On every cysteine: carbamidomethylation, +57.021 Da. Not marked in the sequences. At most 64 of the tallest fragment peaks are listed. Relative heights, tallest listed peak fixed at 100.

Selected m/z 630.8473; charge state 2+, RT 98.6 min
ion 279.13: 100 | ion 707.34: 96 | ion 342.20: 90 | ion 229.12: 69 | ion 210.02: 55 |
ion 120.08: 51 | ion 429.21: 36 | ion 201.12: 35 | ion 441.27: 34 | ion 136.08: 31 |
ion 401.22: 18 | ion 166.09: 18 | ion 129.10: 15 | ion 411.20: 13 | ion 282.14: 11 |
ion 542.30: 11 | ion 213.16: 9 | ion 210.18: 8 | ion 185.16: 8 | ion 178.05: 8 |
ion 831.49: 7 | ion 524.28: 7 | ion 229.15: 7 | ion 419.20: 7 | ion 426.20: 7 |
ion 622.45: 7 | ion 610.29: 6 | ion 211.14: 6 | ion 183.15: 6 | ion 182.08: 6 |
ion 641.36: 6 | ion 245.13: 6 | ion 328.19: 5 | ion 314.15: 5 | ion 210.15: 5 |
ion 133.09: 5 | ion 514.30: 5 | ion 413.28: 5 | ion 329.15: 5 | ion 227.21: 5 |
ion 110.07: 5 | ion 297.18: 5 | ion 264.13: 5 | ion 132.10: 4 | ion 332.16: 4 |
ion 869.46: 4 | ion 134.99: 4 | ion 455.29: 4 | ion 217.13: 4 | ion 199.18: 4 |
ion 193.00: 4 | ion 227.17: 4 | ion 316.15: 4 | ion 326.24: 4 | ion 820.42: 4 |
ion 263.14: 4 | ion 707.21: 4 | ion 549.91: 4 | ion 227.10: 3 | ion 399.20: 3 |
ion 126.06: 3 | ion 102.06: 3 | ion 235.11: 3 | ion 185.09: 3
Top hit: DLLVLPPSFPY (0.99)
Theoretical neutral mass: 1259.6802 Da
Mass error: -0.1 ppm
Explained intensity: 71%
Bond coverage: 8 of 10
Order not fixed by the main ion series: D1-L2, P7-S8
Identified fragments: immonium F at 120.08; immonium Y at 136.08; y_1 at 182.08; internal-LP-CO at 183.15; internal-PS at 185.09; internal-LV-CO at 185.16; internal-LL-CO at 199.18; a_2 at 201.12; internal-LP at 211.14; internal-LV at 213.16; internal-FP-CO at 217.13; internal-LL at 227.17; b_2 at 229.12; internal-SF at 235.11; internal-FP at 245.13; internal-PPS-H2O at 264.13; y_2 at 279.13; internal-PPS at 282.14; internal-PSF-H2O at 314.15; internal-LLV at 326.24; internal-PSF at 332.16; b_3 at 342.20; a_4 at 413.28; y_3 at 426.20; internal-PPSF at 429.21; b_4 at 441.27; y_5 at 610.29; y_6 at 707.34; y_7 at 820.42

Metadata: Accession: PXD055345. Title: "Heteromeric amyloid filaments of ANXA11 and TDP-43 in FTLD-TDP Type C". Sample: Homo sapiens. The proteins were cleaved with chymotrypsin. Fragmentation: HCD; instrument: Q Exactive Plus.